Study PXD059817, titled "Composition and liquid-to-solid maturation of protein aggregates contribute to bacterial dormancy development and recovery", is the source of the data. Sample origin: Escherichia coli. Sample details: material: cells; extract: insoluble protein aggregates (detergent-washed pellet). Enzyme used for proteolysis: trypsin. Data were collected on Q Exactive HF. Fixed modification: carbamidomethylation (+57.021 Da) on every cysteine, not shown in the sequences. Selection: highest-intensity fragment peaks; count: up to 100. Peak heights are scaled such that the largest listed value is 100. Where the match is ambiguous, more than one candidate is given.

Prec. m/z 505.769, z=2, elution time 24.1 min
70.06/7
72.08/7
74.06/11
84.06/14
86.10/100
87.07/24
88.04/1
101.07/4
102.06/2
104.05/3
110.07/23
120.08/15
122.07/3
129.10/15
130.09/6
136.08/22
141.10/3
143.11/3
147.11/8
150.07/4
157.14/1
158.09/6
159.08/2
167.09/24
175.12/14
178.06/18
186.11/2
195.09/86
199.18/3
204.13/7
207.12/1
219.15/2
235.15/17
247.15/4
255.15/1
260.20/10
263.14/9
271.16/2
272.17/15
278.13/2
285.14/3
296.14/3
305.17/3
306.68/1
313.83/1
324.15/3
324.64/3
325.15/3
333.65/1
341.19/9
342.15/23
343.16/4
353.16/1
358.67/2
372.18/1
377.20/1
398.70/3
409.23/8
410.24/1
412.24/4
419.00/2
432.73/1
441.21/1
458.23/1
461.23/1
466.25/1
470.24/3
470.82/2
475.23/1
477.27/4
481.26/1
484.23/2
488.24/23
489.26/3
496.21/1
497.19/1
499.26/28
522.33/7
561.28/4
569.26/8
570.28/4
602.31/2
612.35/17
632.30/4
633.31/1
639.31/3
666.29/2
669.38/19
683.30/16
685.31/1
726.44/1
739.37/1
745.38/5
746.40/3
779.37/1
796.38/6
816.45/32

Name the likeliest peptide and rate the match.
GHFFLHPR
Confidence in the match: 0.95

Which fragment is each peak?
70.06 (Imm-P), 86.10 (Imm-L/I), 110.07 (Imm-H), 120.08 (Imm-F), 158.09 (y1-NH3+), 167.09 (a2+), 175.12 (y1+), 195.09 (b2+), 255.15 (y2-NH3+), 272.17 (y2+), 324.15 (b3-H2O+), 342.15 (b3+), 409.23 (y3+), 602.31 (b5+), 669.38 (y5+), 739.37 (b6+), 816.45 (y6+)

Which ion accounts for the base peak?
The peak at m/z 86.10 comes from Imm-L/I, that is, the immonium ion of leucine or isoleucine.